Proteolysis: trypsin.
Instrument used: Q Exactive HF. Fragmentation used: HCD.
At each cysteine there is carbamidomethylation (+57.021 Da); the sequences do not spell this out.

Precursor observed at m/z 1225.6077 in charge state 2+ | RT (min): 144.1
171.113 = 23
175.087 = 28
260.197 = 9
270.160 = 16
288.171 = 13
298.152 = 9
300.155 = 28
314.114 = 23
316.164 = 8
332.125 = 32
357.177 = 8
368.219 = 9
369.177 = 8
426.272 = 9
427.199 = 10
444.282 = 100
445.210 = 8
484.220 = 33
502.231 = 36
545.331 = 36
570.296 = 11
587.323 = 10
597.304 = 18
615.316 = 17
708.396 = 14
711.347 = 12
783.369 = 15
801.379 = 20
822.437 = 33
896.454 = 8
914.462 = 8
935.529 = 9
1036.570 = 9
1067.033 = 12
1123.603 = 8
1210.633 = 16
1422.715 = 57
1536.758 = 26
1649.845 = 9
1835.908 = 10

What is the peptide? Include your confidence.
GLEW(+15.99)IGEINPDSSTINYTPSLK
Probability: 90%

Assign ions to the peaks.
{"171.113": "b(2)", "260.197": "y(2)", "288.171": "W(+15.99)I-CO internal", "300.155": "b(3)", "314.114": "EW(+15.99)-H2O internal", "316.164": "W(+15.99)I internal", "332.125": "EW(+15.99) internal", "357.177": "EIN internal", "426.272": "y(4)-H2O", "427.199": "LEW(+15.99)-H2O internal", "444.282": "y(4)", "445.210": "LEW(+15.99) internal", "484.220": "b(4)-H2O", "502.231": "b(4)", "545.331": "y(5)", "587.323": "a(5)", "597.304": "b(5)-H2O", "615.316": "b(5)", "708.396": "y(6)", "783.369": "b(7)-H2O", "801.379": "b(7)", "822.437": "y(7)", "896.454": "b(8)-H2O", "914.462": "b(8)", "935.529": "y(8)", "1036.570": "y(9)", "1067.033": "y(19)-H2O++", "1123.603": "y(10)", "1210.633": "y(11)", "1422.715": "y(13)", "1536.758": "y(14)", "1649.845": "y(15)", "1835.908": "y(17)"}

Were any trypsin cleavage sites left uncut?
Zero.

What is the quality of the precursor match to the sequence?
Calc. m/z 1225.6079, error -0.2 ppm.